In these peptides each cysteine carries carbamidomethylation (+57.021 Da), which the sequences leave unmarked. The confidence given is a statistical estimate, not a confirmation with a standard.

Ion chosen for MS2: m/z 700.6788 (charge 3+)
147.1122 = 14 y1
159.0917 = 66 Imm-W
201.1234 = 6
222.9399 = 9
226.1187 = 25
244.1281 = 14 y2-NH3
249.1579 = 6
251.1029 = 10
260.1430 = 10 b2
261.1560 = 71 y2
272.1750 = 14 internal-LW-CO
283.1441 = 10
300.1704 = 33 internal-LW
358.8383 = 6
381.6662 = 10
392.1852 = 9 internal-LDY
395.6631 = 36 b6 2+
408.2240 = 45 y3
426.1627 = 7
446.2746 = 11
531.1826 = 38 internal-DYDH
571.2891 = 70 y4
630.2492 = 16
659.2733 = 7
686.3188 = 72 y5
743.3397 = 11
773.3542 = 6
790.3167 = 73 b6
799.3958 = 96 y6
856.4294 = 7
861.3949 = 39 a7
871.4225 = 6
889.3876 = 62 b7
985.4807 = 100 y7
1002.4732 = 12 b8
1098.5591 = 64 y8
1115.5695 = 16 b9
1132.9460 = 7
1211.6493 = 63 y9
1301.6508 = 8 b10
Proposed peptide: MKDYDHVILWLDYFNK - 99%
Molecular formula: C100H142N22O26S | Calculated mass: 2099.0186 Da | Mass error: -1.9 ppm | Bonds covered: 11 of 15 | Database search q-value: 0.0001 | Source protein: Signal recognition particle 19 kDa protein (srp19, A0A060HI10)

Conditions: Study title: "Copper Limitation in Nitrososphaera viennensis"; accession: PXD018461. Taxon: Nitrososphaera viennensis EN76. The sample: strain: EN76; material: cells; treatment: copper limitation (TETA chelator); time: 13 days; extract: TRIzol protein extract. For digestion, trypsin was used. Data acquired on Q Exactive Plus. These are deconvoluted peaks, so an ion of higher charge, the precursor included, can appear at its 1+ m/z.